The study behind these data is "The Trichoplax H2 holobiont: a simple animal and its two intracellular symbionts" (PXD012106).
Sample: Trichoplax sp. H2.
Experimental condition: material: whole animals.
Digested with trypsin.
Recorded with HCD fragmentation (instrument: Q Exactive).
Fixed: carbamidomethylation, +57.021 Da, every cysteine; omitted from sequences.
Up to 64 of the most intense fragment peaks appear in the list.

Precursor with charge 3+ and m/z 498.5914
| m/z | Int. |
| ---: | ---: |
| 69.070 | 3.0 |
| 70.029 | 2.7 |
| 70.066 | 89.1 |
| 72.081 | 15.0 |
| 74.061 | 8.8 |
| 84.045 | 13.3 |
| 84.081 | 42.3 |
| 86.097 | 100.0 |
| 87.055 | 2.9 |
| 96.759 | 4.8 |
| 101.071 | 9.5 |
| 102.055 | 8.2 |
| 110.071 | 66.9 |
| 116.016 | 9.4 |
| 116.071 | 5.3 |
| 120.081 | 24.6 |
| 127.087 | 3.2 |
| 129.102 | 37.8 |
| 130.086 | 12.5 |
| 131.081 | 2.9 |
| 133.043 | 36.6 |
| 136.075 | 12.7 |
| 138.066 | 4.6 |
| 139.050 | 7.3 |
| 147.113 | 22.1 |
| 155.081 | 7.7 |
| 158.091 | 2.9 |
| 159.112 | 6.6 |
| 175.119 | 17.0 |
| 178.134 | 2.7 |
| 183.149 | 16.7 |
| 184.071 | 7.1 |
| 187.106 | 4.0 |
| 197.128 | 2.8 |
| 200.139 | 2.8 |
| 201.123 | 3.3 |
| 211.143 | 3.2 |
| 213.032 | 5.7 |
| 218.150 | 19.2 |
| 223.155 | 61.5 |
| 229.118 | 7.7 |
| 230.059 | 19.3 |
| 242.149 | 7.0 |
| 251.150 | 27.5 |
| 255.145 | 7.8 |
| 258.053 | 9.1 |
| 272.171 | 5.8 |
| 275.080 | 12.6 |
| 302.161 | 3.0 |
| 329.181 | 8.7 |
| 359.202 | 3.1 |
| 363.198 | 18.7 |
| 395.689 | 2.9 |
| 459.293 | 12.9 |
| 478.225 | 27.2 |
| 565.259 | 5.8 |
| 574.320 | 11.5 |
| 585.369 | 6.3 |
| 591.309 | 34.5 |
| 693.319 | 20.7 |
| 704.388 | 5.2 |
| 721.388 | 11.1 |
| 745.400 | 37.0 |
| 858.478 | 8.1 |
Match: KYDSAAGPIIDSTR (99%)
Calculated mass: 1492.7522 Da; Error: +0.1 ppm; Matched intensity: 38%; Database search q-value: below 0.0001; Residues the ladder does not order: K1-A5, A6-G7, S12-T13
Annotated peaks:
mz,ion
70.066,imm P
74.061,imm T
84.081,imm K-NH3
86.097,imm L/I
136.075,imm Y
158.091,y1-NH3
175.119,y1
363.198,y3
395.689,b8²⁺
478.225,y4
565.259,b5
591.309,y5
693.319,b7
704.388,y6